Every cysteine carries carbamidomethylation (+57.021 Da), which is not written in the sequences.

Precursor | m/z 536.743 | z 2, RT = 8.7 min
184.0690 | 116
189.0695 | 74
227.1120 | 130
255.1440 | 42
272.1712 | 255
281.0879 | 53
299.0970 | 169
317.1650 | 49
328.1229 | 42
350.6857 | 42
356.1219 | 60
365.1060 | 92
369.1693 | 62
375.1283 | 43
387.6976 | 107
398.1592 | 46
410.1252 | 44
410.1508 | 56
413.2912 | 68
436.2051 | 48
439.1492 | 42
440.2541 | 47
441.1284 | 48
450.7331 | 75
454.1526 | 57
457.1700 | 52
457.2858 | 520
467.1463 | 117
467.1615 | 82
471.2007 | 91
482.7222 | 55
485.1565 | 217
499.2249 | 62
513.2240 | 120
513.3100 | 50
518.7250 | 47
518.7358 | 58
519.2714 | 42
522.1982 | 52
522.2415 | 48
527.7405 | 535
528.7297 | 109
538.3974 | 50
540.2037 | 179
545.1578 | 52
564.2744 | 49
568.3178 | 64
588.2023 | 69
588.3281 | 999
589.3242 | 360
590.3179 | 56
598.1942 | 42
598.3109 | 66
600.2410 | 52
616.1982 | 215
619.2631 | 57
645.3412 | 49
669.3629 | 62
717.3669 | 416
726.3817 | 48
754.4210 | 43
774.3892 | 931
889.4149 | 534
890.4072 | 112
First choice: GS(-h2o)GDGEMGKPR 0.80; GSGD(-h2o)GEMGKPR 0.10
From protein: GDP-mannose 4,6 dehydratase (GMDS, O60547)
Fragment assignments (top candidate):
b3	184.0690
internal-MG	189.0695
y2-NH3	255.1440
y2	272.1712
b4-H2O	281.0879
b4	299.0970
internal-MGK	317.1650
a5	328.1229
b5	356.1219
internal-GEMG	375.1283
y7 2+	387.6976
y8-H2O 2+	436.2051
y4-NH3	440.2541
y4	457.2858
b6-H2O	467.1463
b6	485.1565
y10-H2O 2+	499.2249
prec-H2O 2+	527.7405
a7	588.2023
y5	588.3281
b7-H2O	598.1942
b7	616.1982
y6	717.3669
y7	774.3892
y8	889.4149

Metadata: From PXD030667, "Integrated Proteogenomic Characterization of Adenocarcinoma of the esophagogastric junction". The sample material stems from Homo sapiens. Protein digestion was performed with trypsin. Data acquired on autoflex.